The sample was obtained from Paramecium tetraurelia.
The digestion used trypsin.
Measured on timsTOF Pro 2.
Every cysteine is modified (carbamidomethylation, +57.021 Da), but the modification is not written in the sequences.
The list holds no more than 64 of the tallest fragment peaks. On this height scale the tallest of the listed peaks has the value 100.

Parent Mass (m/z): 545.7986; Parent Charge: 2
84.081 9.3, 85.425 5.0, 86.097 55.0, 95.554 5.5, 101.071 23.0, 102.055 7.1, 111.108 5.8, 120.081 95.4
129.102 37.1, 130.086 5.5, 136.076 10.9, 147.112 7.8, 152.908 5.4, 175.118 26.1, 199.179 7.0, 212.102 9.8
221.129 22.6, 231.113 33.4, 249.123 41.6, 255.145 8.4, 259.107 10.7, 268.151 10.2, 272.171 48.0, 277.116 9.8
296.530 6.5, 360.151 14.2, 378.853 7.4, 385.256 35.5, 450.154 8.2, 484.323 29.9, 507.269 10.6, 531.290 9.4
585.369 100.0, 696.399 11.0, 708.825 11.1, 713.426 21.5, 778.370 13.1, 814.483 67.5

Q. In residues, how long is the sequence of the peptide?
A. Peptide length = 9 residues.

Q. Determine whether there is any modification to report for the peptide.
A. Modifications to report: none.

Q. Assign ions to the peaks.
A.
* 175.12 = y1
* 272.17 = y2
* 385.26 = y3
* 484.32 = y4
* 585.37 = y5
* 713.43 = y6
* 814.48 = y7
* 277.12 = b2
* 255.15 = y2-NH3
* 696.40 = y6-NH3
* 259.11 = b2-H2O
* 360.15 = b3-H2O
* 102.06 = a1
* 249.12 = a2
* 86.10 = L/I immonium
* 101.07 = Q immonium
* 120.08 = F immonium

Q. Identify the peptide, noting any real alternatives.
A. EFTQTVLPR
Confidence in the match: high, 99%